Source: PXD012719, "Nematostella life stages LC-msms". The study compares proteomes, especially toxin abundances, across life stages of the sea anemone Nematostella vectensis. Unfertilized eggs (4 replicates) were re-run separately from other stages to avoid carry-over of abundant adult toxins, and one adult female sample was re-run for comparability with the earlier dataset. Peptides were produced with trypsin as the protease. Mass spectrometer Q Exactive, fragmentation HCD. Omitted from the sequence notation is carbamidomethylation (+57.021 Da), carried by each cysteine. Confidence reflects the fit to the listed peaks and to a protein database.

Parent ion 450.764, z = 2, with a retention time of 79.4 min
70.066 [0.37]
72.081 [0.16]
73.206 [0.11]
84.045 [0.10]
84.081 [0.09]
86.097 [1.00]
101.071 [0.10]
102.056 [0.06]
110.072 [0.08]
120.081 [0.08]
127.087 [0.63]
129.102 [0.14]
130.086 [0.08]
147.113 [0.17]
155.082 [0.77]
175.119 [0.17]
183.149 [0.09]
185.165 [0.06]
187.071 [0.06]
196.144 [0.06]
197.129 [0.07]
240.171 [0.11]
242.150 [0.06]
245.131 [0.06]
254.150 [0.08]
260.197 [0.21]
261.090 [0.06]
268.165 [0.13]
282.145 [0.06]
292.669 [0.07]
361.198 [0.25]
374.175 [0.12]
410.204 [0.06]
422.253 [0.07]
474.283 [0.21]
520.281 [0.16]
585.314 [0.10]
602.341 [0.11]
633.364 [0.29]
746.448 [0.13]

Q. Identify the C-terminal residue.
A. K = lysine.

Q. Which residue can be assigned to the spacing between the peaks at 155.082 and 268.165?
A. The step is 113.083; leucine or isoleucine (L/I) has residue mass 113.084 and matches it.

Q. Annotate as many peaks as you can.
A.
mz,ion
147.113,y1
260.197,y2
520.281,y4
633.364,y5
746.448,y6
422.253,y7 2+
155.082,b2
268.165,b3
129.102,y1-H2O
130.086,y1-NH3
127.087,a2
240.171,a3
245.131,internal LM
261.090,internal ME
374.175,internal LME
70.066,imm P
84.045,imm E-H2O
84.081,imm K-NH3
86.097,imm L/I
102.056,imm E

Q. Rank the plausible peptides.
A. GPILMELK - secure